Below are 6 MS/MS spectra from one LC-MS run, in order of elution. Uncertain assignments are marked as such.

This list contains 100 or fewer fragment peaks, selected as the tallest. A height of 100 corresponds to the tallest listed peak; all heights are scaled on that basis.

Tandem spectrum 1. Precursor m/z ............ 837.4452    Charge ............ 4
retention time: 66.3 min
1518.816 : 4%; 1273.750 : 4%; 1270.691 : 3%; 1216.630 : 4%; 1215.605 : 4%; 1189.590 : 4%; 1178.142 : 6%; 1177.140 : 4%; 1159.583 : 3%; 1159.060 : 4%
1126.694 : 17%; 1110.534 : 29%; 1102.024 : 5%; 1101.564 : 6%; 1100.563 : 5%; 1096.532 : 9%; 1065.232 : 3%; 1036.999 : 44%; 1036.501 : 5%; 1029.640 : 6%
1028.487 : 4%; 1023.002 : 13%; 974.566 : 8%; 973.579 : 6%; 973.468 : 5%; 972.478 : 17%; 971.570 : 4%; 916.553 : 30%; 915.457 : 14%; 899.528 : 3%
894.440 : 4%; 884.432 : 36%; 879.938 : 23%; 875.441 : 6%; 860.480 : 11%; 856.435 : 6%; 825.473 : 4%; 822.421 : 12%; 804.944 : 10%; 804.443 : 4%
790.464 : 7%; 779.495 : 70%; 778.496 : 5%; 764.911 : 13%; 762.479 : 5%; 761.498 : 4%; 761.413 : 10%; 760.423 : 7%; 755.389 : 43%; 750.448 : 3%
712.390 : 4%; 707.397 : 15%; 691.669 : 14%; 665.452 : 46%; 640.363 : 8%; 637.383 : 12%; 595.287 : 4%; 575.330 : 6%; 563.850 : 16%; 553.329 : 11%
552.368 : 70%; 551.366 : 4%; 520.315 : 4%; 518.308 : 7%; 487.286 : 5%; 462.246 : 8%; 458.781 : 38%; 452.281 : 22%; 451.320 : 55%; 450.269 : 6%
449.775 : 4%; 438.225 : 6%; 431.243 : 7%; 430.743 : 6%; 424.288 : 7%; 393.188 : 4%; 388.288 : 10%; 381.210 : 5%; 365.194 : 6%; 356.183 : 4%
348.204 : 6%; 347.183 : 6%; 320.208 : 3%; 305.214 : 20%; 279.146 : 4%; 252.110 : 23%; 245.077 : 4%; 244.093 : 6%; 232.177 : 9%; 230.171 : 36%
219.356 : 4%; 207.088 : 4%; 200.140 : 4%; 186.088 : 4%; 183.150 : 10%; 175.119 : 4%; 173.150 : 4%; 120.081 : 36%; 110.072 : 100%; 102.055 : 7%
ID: (+304.21)-FTSDEPK(+304.21)DDDANEFPIHNLTK(+304.21) at M+1
Conf.: 0.99
Close rivals: n/a
Chemical formula: C130[13C]21H232N30[15N]6O48
Calculated monoisotopic mass: 3344.7346 Da
Residues whose order the peaks leave open: P6-K7
Interpreted peaks: imm E (102.055) | imm H (110.072) | imm F (120.081) | internal-AN (186.088) | internal-NE (244.093) | internal-DE (245.077) | internal-HN (252.110) | cleaved tag (305.214) | internal-PIH (348.204) | internal-IHN (365.194) | a_1 (424.288) | y_5-18^2+ (449.775) | y_5-17^2+ (450.269) | y_1 (451.320) | b_1 (452.281) | y_5^2+ (458.781) | internal-PIHN (462.246) | y_2 (552.368) | b_2 (553.329) | y_7^2+ (563.850) | internal-PIHNL (575.330) | y_8^2+ (637.383) | b_3 (640.363) | y_3 (665.452) | b_7^2+ (707.397) | b_4 (755.389) | b_8^2+ (764.911) | y_4 (779.495) | b_9^2+ (822.421) | a_5 (856.435) | internal-PK(+304.21)DDD (875.441) | b_10^2+ (879.938) | b_5 (884.432) | b_18^3+ (894.440) | y_5-17 (899.528) | b_11^2+ (915.457) | y_5 (916.553) | b_12^2+ (972.478) | b_13-17^2+ (1028.487) | y_6 (1029.640) | b_13^2+ (1036.999) | b_14-17^2+ (1102.024) | b_14^2+ (1110.534) | y_7 (1126.694) | b_15^2+ (1159.060) | b_16^2+ (1215.605) | y_8 (1273.750)

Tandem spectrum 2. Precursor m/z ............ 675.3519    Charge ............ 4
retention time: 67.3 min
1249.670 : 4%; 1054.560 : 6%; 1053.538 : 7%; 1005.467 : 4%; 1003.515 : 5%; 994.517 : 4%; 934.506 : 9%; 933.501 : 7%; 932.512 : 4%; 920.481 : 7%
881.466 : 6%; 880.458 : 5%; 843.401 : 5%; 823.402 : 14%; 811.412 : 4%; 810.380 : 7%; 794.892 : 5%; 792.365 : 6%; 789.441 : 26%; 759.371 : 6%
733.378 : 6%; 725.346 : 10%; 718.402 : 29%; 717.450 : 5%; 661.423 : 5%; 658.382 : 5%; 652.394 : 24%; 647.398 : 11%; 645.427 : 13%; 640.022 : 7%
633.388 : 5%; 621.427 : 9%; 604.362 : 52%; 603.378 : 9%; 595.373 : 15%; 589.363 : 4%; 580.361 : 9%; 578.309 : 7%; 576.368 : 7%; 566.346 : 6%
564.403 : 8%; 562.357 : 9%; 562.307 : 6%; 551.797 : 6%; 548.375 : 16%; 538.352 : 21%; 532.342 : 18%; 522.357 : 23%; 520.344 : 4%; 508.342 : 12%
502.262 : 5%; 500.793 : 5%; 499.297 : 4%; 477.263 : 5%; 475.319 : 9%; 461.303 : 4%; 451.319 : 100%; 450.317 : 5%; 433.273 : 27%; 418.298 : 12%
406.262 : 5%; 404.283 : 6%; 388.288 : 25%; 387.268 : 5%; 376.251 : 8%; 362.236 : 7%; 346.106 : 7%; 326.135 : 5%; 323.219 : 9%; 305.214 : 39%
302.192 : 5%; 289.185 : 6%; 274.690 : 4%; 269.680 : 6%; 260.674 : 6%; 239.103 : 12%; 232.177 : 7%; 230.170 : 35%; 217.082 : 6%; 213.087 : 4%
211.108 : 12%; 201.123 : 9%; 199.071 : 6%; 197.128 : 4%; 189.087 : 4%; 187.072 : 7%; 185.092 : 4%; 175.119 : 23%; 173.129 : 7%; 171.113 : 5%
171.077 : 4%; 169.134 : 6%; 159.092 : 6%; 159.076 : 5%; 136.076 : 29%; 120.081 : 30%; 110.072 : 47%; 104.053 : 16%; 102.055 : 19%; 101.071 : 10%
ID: (+304.21)-QVADAMTVEMHAGLASEGGSK(+304.21) at M+1
Conf.: 0.99
Close rivals: n/a
Chemical formula: C101[13C]14H191N27[15N]4O38S2
Calculated monoisotopic mass: 2696.3759 Da
Residues whose order the peaks leave open: T7-H11, L14-E17
Interpreted peaks: imm Q (101.071) | imm E (102.055) | imm M (104.053) | imm H (110.072) | y_2-18^2+ (260.674) | y_2^2+ (269.680) | y_3-18^2+ (289.185) | cleaved tag (305.214) | b_1 (433.273) | y_1 (451.319) | y_2-18 (520.344) | b_2 (532.342) | y_2 (538.352) | y_3 (595.373) | b_3 (603.378) | y_4 (652.394) | b_4 (718.402) | b_11^2+ (759.371) | b_5 (789.441) | b_12^2+ (794.892) | b_13^2+ (823.402) | y_15-18^2+ (880.458) | b_6 (920.481) | b_7-18 (1003.515)

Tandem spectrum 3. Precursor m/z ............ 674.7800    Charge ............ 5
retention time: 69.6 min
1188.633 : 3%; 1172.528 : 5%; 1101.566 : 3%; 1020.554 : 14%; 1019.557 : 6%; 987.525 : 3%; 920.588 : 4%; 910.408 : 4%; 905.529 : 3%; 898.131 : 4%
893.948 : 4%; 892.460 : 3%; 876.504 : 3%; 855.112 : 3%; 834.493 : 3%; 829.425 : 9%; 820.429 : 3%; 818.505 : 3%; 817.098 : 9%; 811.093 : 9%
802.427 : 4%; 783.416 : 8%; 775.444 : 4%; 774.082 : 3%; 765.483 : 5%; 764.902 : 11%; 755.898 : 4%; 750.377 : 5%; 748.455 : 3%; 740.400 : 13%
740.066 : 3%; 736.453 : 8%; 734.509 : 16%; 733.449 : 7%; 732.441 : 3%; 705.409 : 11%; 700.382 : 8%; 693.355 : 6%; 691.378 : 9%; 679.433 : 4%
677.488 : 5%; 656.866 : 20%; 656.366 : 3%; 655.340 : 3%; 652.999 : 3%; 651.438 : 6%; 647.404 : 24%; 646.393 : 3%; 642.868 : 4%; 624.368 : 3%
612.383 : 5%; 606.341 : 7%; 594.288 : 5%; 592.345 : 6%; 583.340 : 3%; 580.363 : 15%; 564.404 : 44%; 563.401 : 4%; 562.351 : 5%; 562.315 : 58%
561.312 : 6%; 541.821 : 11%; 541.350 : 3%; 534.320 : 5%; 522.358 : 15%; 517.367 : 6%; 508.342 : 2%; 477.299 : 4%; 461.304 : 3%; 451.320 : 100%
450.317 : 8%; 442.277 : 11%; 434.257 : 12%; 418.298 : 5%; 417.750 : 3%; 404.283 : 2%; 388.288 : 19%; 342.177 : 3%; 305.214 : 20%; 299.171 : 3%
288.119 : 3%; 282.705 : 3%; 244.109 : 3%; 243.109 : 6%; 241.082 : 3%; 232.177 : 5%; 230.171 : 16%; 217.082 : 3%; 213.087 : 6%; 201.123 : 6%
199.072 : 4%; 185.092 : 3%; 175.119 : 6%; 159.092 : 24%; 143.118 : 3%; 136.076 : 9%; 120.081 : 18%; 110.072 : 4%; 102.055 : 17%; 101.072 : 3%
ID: (+304.21)-K(+304.21)SEETESEEEK(+304.21)ETWGLLK(+304.21) at M+1
Conf.: 0.99
Close rivals: n/a
Chemical formula: C124[13C]28H246N26[15N]8O49
Calculated monoisotopic mass: 3367.8505 Da
Residues whose order the peaks leave open: K1-E3
Interpreted peaks: imm E (102.055) | imm W (159.092) | internal-SE-18 (199.072) | internal-SE (217.082) | internal-WG (244.109) | y_2^2+ (282.705) | cleaved tag (305.214) | y_1 (451.320) | b_3^2+ (477.299) | b_4^2+ (541.821) | internal-EK(+304.21) (562.351) | y_2 (564.404) | b_5-18^2+ (583.340) | b_5^2+ (592.345) | b_6^2+ (656.866) | y_3 (677.488) | b_7-18^2+ (691.378) | b_7^2+ (700.382) | y_4 (734.509) | b_11^3+ (740.400) | b_8-18^2+ (755.898) | b_8^2+ (764.902) | b_12^3+ (783.416) | b_13^3+ (817.098) | b_9^2+ (829.425) | b_10^2+ (893.948) | b_15^3+ (898.131) | y_5 (920.588) | y_12-17^2+ (1020.554)

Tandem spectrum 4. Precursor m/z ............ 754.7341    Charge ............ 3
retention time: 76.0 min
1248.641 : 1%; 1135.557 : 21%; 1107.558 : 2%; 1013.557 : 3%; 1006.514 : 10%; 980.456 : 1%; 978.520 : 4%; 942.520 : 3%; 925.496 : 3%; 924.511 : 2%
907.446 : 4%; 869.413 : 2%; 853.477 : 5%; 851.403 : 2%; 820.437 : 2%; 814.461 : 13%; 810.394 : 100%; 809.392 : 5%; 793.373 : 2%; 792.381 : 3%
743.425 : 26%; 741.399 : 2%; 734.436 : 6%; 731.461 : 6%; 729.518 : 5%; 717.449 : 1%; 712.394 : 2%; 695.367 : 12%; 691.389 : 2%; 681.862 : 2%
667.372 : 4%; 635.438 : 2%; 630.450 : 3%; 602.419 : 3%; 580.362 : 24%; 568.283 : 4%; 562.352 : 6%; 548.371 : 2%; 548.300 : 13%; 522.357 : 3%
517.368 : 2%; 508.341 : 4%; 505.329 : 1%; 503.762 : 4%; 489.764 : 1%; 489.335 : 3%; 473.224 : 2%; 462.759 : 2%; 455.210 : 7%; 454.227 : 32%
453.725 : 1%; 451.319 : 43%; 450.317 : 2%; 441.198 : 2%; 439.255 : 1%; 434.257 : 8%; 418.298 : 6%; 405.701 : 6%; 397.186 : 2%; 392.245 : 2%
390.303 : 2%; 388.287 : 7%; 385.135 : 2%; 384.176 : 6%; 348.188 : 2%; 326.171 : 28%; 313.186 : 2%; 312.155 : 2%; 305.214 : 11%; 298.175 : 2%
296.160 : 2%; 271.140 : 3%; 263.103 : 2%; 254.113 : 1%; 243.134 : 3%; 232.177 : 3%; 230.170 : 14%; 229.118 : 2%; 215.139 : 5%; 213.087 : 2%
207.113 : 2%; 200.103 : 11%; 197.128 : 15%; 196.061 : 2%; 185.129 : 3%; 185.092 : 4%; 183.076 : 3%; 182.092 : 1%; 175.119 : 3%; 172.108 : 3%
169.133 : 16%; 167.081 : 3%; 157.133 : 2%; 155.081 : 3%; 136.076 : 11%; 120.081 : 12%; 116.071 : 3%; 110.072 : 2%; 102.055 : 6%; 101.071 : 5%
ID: (+304.21)-ENFDPVEIAQAYEK(+304.21) at M+1
Conf.: 0.99
Close rivals: n/a
Chemical formula: C90[13C]14H159N19[15N]4O32
Calculated monoisotopic mass: 2260.1873 Da
Residues whose order the peaks leave open: none
Interpreted peaks: imm Q (101.071) | imm E (102.055) | imm F (120.081) | imm Y (136.076) | internal-IA-28 (157.133) | internal-PV-28 (169.133) | internal-AQ-28 (172.108) | internal-DP-28 (185.092) | internal-IA (185.129) | internal-PV (197.128) | internal-AQ (200.103) | internal-DP (213.087) | internal-EI-28 (215.139) | internal-VE (229.118) | internal-EI (243.134) | internal-FD (263.103) | internal-AQA (271.140) | cleaved tag (305.214) | internal-DPV (312.155) | internal-IAQ (313.186) | internal-PVE (326.171) | b_1 (434.257) | internal-PVEI (439.255) | internal-DPVE (441.198) | y_1 (451.319) | y_5-18^2+ (462.759) | b_2 (548.300) | y_2-18 (562.352) | y_2 (580.362) | a_3 (667.372) | b_3 (695.367) | y_3 (743.425) | b_4-18 (792.381) | b_4-17 (793.373) | b_4 (810.394) | y_4 (814.461) | b_5 (907.446) | y_5-18 (924.511) | y_5-17 (925.496) | y_5 (942.520) | a_6 (978.520) | b_6 (1006.514) | y_6 (1013.557) | a_7 (1107.558) | b_7 (1135.557) | b_8 (1248.641)

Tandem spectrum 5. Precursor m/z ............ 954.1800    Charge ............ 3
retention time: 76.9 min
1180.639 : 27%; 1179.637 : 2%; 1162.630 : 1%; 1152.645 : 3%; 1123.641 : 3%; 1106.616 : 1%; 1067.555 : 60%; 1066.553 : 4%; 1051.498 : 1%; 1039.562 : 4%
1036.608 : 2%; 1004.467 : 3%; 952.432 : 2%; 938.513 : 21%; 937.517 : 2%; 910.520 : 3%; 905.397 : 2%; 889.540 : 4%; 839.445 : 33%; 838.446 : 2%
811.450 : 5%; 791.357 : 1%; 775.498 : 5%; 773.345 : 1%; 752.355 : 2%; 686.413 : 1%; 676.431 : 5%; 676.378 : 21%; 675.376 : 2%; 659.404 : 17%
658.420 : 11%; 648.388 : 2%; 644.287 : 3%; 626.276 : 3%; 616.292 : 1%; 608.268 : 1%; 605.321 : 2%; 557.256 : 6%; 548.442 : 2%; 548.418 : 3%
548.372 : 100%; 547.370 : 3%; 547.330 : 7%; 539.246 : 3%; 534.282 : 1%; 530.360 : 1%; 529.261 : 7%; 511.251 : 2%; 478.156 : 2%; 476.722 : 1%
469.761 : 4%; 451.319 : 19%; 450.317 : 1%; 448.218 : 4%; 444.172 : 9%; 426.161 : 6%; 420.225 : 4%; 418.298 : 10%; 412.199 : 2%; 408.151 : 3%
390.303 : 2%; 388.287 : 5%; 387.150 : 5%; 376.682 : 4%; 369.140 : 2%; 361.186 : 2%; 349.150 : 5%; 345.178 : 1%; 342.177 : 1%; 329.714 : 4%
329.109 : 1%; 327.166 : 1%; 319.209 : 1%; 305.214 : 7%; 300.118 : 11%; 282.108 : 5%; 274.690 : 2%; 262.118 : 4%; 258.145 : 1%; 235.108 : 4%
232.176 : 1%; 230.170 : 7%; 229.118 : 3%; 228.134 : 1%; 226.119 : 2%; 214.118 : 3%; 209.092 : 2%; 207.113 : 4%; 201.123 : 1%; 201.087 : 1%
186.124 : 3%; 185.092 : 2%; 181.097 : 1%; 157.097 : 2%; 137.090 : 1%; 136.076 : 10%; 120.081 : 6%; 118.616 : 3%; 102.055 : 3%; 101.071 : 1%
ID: (+304.21)-LEEYVEIPSDSGISFNVQPK(+304.21) at M+1
Conf.: 0.99
Close rivals: n/a
Chemical formula: C117[13C]14H205N25[15N]4O41
Calculated monoisotopic mass: 2858.5199 Da
Residues whose order the peaks leave open: P8-I13
Interpreted peaks: imm Q (101.071) | imm E (102.055) | imm F (120.081) | imm Y (136.076) | internal-PS-28 (157.097) | internal-PS (185.092) | internal-NV-28 (186.124) | internal-IS (201.123) | internal-SF-28 (207.113) | internal-NV (214.118) | internal-QP (226.119) | internal-VQ (228.134) | internal-VE (229.118) | internal-SF (235.108) | internal-SGI (258.145) | internal-FN (262.118) | y_2^2+ (274.690) | internal-PSD-18 (282.108) | internal-PSD (300.118) | cleaved tag (305.214) | internal-NVQ (342.177) | internal-SGIS (345.178) | internal-SFN (349.150) | internal-FNV (361.186) | internal-PSDS (387.150) | a_1 (390.303) | b_1 (418.298) | internal-PSDSG (444.172) | internal-SFNV (448.218) | y_1 (451.319) | y_2-18 (530.360) | y_2 (548.372) | internal-PSDSGI (557.256) | a_3 (648.388) | y_3-18 (658.420) | y_3-17 (659.404) | b_3 (676.378) | y_3 (676.431) | y_4 (775.498) | a_4 (811.450) | b_4 (839.445) | y_5 (889.540) | a_5 (910.520) | b_5 (938.513) | y_6 (1036.608) | a_6 (1039.562) | b_6 (1067.555) | y_7-17 (1106.616) | y_7 (1123.641) | a_7 (1152.645) | b_7-18 (1162.630) | b_7 (1180.639)

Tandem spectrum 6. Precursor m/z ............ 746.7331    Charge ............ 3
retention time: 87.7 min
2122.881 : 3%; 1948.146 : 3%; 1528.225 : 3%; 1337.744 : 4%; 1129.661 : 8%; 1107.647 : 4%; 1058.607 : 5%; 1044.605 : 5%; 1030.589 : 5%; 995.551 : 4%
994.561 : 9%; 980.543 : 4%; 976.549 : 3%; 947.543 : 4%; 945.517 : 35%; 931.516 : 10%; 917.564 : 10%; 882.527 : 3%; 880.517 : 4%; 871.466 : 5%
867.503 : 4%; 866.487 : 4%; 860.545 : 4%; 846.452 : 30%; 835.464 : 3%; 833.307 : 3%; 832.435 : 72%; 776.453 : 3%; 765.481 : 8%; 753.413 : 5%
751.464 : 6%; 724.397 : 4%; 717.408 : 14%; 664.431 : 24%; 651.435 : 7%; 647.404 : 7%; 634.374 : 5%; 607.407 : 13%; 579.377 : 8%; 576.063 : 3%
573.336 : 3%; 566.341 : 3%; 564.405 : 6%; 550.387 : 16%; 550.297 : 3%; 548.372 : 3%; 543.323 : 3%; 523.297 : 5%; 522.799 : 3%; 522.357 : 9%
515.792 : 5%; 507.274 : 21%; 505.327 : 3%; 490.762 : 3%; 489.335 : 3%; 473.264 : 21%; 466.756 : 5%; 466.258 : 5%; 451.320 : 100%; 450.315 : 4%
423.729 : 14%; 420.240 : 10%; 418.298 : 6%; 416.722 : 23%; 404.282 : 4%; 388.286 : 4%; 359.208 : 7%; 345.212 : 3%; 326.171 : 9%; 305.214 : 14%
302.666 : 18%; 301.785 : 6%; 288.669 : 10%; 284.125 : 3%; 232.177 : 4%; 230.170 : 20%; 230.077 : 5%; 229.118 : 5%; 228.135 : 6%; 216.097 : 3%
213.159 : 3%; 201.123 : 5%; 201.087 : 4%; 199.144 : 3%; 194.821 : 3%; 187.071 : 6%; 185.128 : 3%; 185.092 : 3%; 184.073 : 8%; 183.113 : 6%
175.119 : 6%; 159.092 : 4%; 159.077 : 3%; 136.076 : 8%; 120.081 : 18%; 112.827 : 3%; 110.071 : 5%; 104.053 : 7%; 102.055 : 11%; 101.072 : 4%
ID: (+304.21)-SDYEAPIQVVN(+0.98)HEK(+304.21)
Conf.: 0.35
Close rivals: something else, probability 0.65
Interpreted peaks: imm Q (101.072) | imm E (102.055) | imm H (110.071) | imm Y (136.076) | cleaved tag (305.214) | y_3^2+ (359.208) | y_4^2+ (416.722) | y_1 (451.320) | y_5^2+ (466.258) | y_5^2+ 13C (466.756) | b_2 (507.274) | y_6^2+ (515.792) | y_3 (717.408) | y_4 (832.435) | y_5 (931.516) | y_6 (1030.589)

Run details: The specimen is from Arabidopsis thaliana. Sample details: material: seedlings; medium: MS solid medium. Protein cleavage by trypsin. Precursors were fragmented using HCD; instrument: Q Exactive HF.